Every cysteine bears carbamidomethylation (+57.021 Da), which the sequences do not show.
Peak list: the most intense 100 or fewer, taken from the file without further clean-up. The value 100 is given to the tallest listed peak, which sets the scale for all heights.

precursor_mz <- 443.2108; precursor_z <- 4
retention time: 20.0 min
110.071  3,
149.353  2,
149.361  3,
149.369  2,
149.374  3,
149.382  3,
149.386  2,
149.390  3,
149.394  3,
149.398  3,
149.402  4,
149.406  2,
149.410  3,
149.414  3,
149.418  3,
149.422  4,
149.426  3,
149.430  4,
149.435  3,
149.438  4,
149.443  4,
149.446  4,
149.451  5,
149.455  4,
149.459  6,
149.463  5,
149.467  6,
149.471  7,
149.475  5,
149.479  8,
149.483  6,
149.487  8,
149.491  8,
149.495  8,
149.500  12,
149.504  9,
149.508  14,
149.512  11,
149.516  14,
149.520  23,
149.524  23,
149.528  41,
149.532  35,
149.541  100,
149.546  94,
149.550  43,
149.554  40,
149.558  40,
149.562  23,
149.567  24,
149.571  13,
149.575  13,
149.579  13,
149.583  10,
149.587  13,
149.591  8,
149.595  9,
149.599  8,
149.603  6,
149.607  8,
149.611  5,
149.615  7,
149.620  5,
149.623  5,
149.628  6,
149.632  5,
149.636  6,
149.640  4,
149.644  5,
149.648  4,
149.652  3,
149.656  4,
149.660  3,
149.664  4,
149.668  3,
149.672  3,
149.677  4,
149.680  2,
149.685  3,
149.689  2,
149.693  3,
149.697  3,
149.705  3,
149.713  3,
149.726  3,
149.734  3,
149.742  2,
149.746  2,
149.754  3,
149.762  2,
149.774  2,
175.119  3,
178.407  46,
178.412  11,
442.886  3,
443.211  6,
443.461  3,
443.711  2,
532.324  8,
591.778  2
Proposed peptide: no peptide assigned

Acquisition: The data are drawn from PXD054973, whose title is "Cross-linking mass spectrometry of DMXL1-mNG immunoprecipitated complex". The sample was sourced from Homo sapiens. Sample details: strain: U2OS; material: cells; genotype: DMXL1-mNeonGreen tagged; extract: anti-mNeonGreen immunoprecipitate, DSSO cross-linked peptides. The protein sample was treated with trypsin for digestion. The mass spectrometer used was Orbitrap Fusion Lumos, with HCD as the fragmentation method.